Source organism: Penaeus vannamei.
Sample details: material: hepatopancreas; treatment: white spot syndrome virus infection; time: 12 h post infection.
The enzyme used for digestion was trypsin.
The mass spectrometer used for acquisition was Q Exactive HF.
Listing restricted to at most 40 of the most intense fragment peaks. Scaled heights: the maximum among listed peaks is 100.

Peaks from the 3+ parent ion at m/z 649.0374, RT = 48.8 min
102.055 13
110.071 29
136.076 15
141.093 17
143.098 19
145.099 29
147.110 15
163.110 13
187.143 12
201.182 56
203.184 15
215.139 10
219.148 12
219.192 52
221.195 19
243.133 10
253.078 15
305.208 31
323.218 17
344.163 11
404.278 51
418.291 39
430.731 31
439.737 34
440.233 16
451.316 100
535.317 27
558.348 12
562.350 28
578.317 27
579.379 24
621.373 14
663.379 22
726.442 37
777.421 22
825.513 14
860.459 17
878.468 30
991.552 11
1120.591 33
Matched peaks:
451.316 → y1 +K(+304.21)
579.379 → y2 +Q
726.442 → y3 +F
825.513 → y4 +V
404.278 → b1 +(+304.21)-V
535.317 → b2 +M
663.379 → b3 +Q
777.421 → b4 +N
878.468 → b5 +T
991.552 → b6 +L
1120.591 → b7 +E
562.350 → y2-NH3
860.459 → b5-H2O
187.143 → internal-TL-CO
215.139 → internal-TL
243.133 → internal-LE
102.055 → imm E
Hits:
#1 (+304.21)-VMQNTLEVFQK(+304.21): 99%
Theoretical neutral mass: 1944.0964 Da; Explained intensity: 46%; Cleavages seen: 10 of 10; Neutral mass: 1944.090 Da; Stretches of unproven order: none